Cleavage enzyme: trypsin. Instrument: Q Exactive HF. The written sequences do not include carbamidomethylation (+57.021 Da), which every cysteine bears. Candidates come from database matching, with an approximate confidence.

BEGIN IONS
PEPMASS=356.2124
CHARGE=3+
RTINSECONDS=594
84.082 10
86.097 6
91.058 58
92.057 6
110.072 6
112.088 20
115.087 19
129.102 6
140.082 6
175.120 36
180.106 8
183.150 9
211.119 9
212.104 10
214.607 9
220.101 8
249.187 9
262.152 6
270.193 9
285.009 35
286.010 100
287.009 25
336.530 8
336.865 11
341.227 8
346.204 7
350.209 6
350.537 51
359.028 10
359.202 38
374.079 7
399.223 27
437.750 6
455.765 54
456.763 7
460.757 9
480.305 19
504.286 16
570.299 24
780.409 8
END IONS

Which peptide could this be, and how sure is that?
1. RIARPNPSR, confident, 99%

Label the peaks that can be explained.
175.120 y1 | 262.152 y2 | 359.202 y3 | 180.106 y3^2+ | 570.299 y5 | 399.223 y7^2+ | 455.765 y8^2+ | 270.193 b2 | 341.227 b3 | 780.409 y7-NH3 | 480.305 b4-NH3 | 346.204 b6-NH3^2+ | 437.750 b8-H2O^2+ | 350.209 parent-H2O^3+ | 350.537 parent-NH3^3+ | 212.104 internal PN | 86.097 L/I immonium | 112.088 R-NH3 immonium

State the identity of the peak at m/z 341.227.
The ion observed at m/z 341.227 is b3. It represents the first 3 residues (RIA), charge 1+.